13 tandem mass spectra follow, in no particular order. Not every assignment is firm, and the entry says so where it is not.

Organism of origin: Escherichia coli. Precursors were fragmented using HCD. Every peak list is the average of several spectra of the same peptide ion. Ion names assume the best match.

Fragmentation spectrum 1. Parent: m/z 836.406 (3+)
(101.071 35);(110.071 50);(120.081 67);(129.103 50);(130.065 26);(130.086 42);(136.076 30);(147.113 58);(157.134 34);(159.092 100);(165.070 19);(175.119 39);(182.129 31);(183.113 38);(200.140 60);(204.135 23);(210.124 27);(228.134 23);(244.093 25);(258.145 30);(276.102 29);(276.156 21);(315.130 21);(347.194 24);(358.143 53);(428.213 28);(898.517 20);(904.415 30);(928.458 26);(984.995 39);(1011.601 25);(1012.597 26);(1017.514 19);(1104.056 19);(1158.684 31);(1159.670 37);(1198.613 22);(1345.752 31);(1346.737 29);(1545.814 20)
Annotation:
y1 +K: 147.113
y2 +E: 276.156
y3 +A: 347.194
y8: 898.517
y9 +L: 1011.601
y10 +F[Deamidated]: 1159.670
y11 +W: 1345.752
y13 +AE: 1545.814
b2 +QV: 228.134
y1-H2O: 129.103
y1-NH3: 130.086
y2-H2O: 258.145
y2-NH3(2+): 130.065
b2-H2O: 210.124
b3-NH3: 358.143
a1: 101.071
a2: 200.140
internal M[Oxidation]Q: 276.102
F immonium: 120.081
W immonium: 159.092
y9 isotope: 1012.597
y11 isotope: 1346.737
Proposed sequence: QVM[Oxidation]QSWADAEWF[Deamidated]LNRPALAEK
Posterior probability: 0.85
Also possible: QVMQSW[Oxidation]ADAEWF[Deamidated]LNRPALAEK (0.05)
The peaks do not settle the modification site.
Elemental formula: C113H167N29O34S; Cleavages seen: 9 of 20

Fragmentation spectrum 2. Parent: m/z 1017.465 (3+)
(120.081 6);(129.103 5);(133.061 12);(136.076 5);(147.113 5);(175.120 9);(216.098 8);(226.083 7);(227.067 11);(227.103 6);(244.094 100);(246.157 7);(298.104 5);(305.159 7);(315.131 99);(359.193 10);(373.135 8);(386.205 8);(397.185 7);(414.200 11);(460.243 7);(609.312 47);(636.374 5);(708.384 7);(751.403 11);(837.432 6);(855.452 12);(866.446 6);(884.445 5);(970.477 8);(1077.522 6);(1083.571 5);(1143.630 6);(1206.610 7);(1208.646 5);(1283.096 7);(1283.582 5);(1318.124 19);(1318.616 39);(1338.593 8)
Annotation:
y1 +R: 175.120
y2 +A: 246.157
y5 +PHE: 609.312
y5(2+): 305.159
y6 +V: 708.384
y7 +F: 855.452
y8 +D: 970.477
y9 +L: 1083.571
b2 +DQ: 244.094
b3 +A: 315.131
b4 +V: 414.200
b24(2+): 1338.593
y7-H2O: 837.432
b2-H2O: 226.083
b2-NH3: 227.067
b3-NH3: 298.104
a2: 216.098
a4: 386.205
internal PPTINL: 636.374
F immonium: 120.081
Proposed sequence: DQAVPPTINLDNPDEGC[Carbamidomethyl]D[Oxidation]LDFVPHEAR
Posterior probability: 0.90
Also possible: none
Elemental formula: C129H196N36O48S; Cleavages seen: 11 of 26

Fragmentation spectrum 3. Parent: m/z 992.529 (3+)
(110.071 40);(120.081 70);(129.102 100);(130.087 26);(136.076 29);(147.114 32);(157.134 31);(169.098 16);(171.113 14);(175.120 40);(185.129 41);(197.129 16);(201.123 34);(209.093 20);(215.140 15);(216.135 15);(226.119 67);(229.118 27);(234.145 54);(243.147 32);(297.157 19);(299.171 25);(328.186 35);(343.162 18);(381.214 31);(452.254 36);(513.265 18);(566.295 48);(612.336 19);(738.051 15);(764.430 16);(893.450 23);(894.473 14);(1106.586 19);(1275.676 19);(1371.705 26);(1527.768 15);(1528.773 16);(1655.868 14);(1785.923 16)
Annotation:
y1 +K: 147.114
y2 +S: 234.145
y3 +F: 381.214
y4 +A: 452.254
y5 +N: 566.295
y7 +VV: 764.430
y13: 1371.705
y15 +GV: 1527.768
y17 +GA: 1655.868
b2 +LA: 185.129
b3 +N: 299.171
b22(2+): 1106.586
y1-H2O: 129.102
y1-NH3: 130.087
y2-H2O: 216.135
a2: 157.134
internal LG: 171.113
internal NK: 243.147
H immonium: 110.071
F immonium: 120.081
Y immonium: 136.076
y15 isotope: 1528.773
Proposed sequence: LANKPGVHIYNLGAGVGNSVLDVVNAFSK, carrying a sodium ion in place of a proton (+21.982 Da) at an undetermined site
Posterior probability: 0.90
Also possible: none

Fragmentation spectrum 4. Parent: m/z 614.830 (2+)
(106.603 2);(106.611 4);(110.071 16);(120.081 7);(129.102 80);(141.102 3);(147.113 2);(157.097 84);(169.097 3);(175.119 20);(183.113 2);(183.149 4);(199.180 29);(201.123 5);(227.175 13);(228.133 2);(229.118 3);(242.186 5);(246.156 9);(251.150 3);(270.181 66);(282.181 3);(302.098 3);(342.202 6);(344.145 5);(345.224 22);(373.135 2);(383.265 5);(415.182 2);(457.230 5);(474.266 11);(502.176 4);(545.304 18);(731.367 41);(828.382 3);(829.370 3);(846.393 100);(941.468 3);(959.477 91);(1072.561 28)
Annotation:
y1 +R: 175.119
y2 +A: 246.156
y3 +V: 345.224
y4 +E: 474.266
y5 +A: 545.304
y7 +DA: 731.367
y8 +D: 846.393
y9 +I: 959.477
y10 +I: 1072.561
b1 +[Carbamyl]-I: 157.097
b2 +I: 270.181
b3 +I: 383.265
y8-H2O: 828.382
y8-NH3: 829.370
y9-H2O: 941.468
a1: 129.102
a2: 242.186
internal II-CO: 199.180
internal ID-CO: 201.123
internal II: 227.175
internal ID: 229.118
internal DDA: 302.098
internal IID: 342.202
internal IDD: 344.145
internal DDAA: 373.135
internal IDDA: 415.182
internal IIDD: 457.230
Proposed sequence: [Carbamyl]-IIIDDAAEVAR
Posterior probability: 0.99
Also possible: none
Elemental formula: C52H89N15O19; Cleavages seen: 9 of 10

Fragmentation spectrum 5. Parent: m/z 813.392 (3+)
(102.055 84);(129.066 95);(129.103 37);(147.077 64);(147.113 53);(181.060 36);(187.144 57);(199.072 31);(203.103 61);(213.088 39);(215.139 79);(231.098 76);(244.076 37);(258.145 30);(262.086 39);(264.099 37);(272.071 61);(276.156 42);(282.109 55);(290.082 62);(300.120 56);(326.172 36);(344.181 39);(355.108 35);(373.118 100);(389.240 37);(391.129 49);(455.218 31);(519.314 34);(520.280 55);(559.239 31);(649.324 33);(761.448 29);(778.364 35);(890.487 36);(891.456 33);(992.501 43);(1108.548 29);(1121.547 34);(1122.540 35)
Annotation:
y1 +K: 147.113
y5: 519.314
y7 +Q[Deamidated]L: 761.448
y8 +E: 890.487
y10 +SM: 1108.548
b2 +TE: 231.098
y1-H2O: 129.103
b2-H2O: 213.088
a2: 203.103
E immonium: 102.055
Proposed sequence: TEQQAASLEETAASMEQ[Deamidated]LTATVK
Posterior probability: 0.90
Also possible: none
Elemental formula: C100H168N26O42S; Cleavages seen: 6 of 22

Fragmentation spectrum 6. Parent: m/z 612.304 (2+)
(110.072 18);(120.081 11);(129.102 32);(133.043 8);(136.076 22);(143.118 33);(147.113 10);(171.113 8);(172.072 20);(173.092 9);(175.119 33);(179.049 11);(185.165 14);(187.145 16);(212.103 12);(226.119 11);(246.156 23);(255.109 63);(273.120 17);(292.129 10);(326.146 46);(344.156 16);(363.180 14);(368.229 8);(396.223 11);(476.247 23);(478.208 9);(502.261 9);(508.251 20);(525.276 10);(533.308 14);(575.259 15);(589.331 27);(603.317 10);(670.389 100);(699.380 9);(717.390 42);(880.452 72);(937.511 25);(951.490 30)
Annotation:
y1 +R: 175.119
y2 +A: 246.156
y4 +TE: 476.247
y5 +I: 589.331
y6 +Q: 717.390
y7 +Y: 880.452
y8 +A: 951.490
b2 +[Carbamyl]-GA: 172.072
b3 +T: 273.120
b4 +A: 344.156
y6-H2O: 699.380
b3-H2O: 255.109
b4-H2O: 326.146
internal AT: 173.092
internal YQ: 292.129
Y immonium: 136.076
Proposed sequence: [Carbamyl]-GATAYQITEAR
Posterior probability: 0.99
Also possible: none
Elemental formula: C51H82N16O19; Cleavages seen: 8 of 10

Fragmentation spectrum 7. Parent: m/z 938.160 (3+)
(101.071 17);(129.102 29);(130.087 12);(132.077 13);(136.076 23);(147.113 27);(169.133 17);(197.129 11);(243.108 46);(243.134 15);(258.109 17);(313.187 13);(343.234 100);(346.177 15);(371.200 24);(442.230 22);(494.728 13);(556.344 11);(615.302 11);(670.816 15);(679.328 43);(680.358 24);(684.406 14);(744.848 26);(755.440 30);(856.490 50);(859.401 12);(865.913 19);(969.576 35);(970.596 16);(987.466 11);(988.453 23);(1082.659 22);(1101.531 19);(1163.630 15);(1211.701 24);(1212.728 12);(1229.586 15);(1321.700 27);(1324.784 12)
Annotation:
y1 +K: 147.113
y3 +PV: 343.234
y5 +NV: 556.344
y6 +Q: 684.406
y7 +A: 755.440
y8 +T: 856.490
y9 +L: 969.576
y10 +I: 1082.659
y11 +E: 1211.701
y12 +L: 1324.784
b2 +[Carbamidomethyl]-GQ: 243.108
b3 +K: 371.200
b9: 988.453
b9(2+): 494.728
b10 +I: 1101.531
b11 +Q: 1229.586
b11(2+): 615.302
b12(2+) +Q: 679.328
b13(2+) +M: 744.848
b15(2+) +LE: 865.913
y1-H2O: 129.102
y1-NH3: 130.087
b12-NH3(2+): 670.816
internal VP-CO: 169.133
internal VP: 197.129
internal LE: 243.134
Q immonium: 101.071
Y immonium: 136.076
y9 isotope: 970.596
Proposed sequence: [Carbamidomethyl]-GQKPGEGYNIQQMLEILTAQNVPVK
Posterior probability: 0.99
Also possible: none
Elemental formula: C123H202N34O39S; Cleavages seen: 16 of 24

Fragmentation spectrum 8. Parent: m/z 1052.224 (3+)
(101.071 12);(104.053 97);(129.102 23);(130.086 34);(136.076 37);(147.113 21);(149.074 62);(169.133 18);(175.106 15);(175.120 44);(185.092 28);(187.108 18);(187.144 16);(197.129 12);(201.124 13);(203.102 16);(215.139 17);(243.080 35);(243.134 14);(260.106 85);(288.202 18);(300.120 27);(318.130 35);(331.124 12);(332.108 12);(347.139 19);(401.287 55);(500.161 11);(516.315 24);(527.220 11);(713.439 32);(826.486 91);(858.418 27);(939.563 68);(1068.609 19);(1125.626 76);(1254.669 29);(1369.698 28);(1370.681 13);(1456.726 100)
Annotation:
y1 +R: 175.120
y2 +L: 288.202
y3 +I: 401.287
y4 +D: 516.315
y7 +NPV: 826.486
y8 +I: 939.563
y9 +E: 1068.609
y10 +G: 1125.626
y11 +E: 1254.669
y12 +D: 1369.698
y13 +S: 1456.726
internal PV-CO: 169.133
internal PV: 197.129
internal VT: 201.124
internal EI-CO: 215.139
internal EI: 243.134
internal QSD: 331.124
internal SDE: 332.108
Q immonium: 101.071
M immonium: 104.053
y12 isotope: 1370.681
Proposed sequence: LAKQLVTAANWVKM[Oxidation]QSDEGEINPVDILR
Posterior probability: 0.65
Also possible: LAKQLVTAANW[Oxidation]VKMQSDEGEINPVDILR (0.25)
The peaks do not settle the modification site.

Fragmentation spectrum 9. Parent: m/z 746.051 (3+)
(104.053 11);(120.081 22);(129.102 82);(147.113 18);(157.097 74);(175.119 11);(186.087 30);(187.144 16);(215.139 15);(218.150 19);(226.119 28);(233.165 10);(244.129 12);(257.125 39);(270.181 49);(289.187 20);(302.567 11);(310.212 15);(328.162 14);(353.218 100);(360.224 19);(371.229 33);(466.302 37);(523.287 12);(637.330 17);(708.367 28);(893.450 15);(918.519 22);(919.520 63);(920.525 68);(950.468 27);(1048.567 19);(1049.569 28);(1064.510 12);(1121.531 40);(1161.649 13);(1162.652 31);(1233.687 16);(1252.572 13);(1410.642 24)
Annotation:
y1 +K: 147.113
y2 +A: 218.150
y3 +A: 289.187
y4 +A: 360.224
y5 +Y: 523.287
y6 +N: 637.330
y7 +A: 708.367
y9 +GQ: 893.450
y10 +G: 950.468
y11 +N: 1064.510
y12 +G: 1121.531
y13 +M: 1252.572
y15 +GT: 1410.642
b1 +[Carbamyl]-I: 157.097
b2 +I: 270.181
b3 +T: 371.229
b3-H2O: 353.218
b4-H2O: 466.302
a1: 129.102
internal GQ: 186.087
internal IT-CO: 187.144
internal IT: 215.139
internal GSV-H2O: 226.119
internal GSV: 244.129
internal GQA: 257.125
M immonium: 104.053
Proposed sequence: [Carbamyl]-IITIGSVVGTMGNGGQANYAAAK
Posterior probability: 0.99
Also possible: none
Elemental formula: C95H158N28O32S; Cleavages seen: 16 of 22

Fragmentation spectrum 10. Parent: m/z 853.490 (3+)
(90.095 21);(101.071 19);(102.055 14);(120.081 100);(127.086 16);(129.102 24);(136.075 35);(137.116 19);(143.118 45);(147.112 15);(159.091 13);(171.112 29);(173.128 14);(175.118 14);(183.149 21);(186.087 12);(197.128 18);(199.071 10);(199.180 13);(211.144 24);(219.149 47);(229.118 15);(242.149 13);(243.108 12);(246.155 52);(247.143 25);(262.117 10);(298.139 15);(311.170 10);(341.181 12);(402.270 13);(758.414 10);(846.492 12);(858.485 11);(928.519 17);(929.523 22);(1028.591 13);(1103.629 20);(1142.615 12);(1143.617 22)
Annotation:
y1 +K: 147.112
y4 +AAI: 402.270
y8: 846.492
y11 +GSL: 1103.629
b2 +GI: 171.112
b3 +A: 242.149
y1-H2O: 129.102
y10-H2O: 1028.591
a2: 143.118
Q immonium: 101.071
E immonium: 102.055
F immonium: 120.081
Proposed sequence: GIANSILIK[Carbamyl]FNQIGSLTETLAAIK
Posterior probability: 0.65
Also possible: [Carbamyl]-GIANSILIKFNQIGSLTETLAAIK (0.20)
The peaks do not settle the modification site.

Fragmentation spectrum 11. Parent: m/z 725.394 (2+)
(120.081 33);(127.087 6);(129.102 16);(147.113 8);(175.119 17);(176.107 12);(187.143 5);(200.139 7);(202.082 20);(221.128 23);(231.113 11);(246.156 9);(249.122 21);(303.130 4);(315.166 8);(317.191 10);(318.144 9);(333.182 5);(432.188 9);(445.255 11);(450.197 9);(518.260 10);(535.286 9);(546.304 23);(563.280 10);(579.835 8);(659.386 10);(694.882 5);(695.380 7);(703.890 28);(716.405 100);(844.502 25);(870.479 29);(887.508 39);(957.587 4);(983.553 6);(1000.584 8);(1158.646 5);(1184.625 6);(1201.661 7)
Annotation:
y1 +R: 175.119
y2 +A: 246.156
y3 +A: 317.191
y4 +Q: 445.255
y5 +T: 546.304
y6 +L: 659.386
y7 +G: 716.405
y8 +K[Carbamyl]: 887.508
y9 +I: 1000.584
y11 +SN: 1201.661
b2 +FT: 249.122
b4 +SN: 450.197
b5 +I: 563.280
y8-NH3: 870.479
y9-NH3: 983.553
y11-NH3: 1184.625
b2-H2O: 231.113
b3-H2O: 318.144
b4-H2O: 432.188
a2: 221.128
a5: 535.286
internal SN: 202.082
internal TSN: 303.130
internal SNI: 315.166
F immonium: 120.081
Proposed sequence: FTSNIK[Carbamyl]GLTQAAR
Posterior probability: 0.99
Also possible: none
Elemental formula: C62H104N20O20; Cleavages seen: 10 of 12

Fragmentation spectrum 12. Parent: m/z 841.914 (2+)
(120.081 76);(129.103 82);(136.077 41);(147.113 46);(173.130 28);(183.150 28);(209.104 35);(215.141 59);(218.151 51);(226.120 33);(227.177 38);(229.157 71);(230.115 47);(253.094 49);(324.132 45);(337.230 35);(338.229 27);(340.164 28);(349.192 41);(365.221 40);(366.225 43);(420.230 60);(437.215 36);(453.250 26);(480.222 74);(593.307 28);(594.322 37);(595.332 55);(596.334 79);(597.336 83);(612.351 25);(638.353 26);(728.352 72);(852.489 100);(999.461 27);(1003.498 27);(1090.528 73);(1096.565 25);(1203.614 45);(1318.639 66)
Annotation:
y1 +K: 147.113
y2 +A: 218.151
y3 +M: 349.192
y4 +A: 420.230
y9: 1003.498
y10 +S: 1090.528
y11 +I: 1203.614
y12 +D: 1318.639
y13(2+) +H: 728.352
b4: 480.222
b5 +I: 593.307
b9-H2O: 999.461
a1: 129.103
internal AH: 209.104
internal HD: 253.094
internal AHD: 324.132
internal AHDI: 437.215
F immonium: 120.081
Y immonium: 136.077
Proposed sequence: [Carbamyl]-IAHDISSYSFVAMAK
Posterior probability: 0.99
Also possible: none
Elemental formula: C75H115N19O23S; Cleavages seen: 9 of 14

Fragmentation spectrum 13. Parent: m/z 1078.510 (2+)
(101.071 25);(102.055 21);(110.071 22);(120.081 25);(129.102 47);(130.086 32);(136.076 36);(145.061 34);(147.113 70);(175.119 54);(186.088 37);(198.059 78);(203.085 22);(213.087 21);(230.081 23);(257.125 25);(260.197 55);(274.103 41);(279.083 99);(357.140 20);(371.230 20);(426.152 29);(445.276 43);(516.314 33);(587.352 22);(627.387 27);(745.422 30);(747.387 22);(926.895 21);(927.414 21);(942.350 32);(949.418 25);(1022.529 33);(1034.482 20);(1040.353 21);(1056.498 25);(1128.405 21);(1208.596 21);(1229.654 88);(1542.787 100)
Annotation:
y1 +K: 147.113
y2 +I: 260.197
y4 +GQ: 445.276
y5 +A: 516.314
y6 +A: 587.352
y8 +GT: 745.422
b2 +SG: 145.061
b3 +E: 274.103
b9: 942.350
b11 +AD: 1128.405
y1-H2O: 129.102
y1-NH3: 130.086
y3-NH3: 371.230
b4-H2O: 357.140
internal AGQ: 257.125
Q immonium: 101.071
E immonium: 102.055
Proposed sequence: SGETEDATIADLAVGTAAGQIK, carrying a potassium ion in place of a proton (+37.956 Da) at an undetermined site
Posterior probability: 0.90
Also possible: none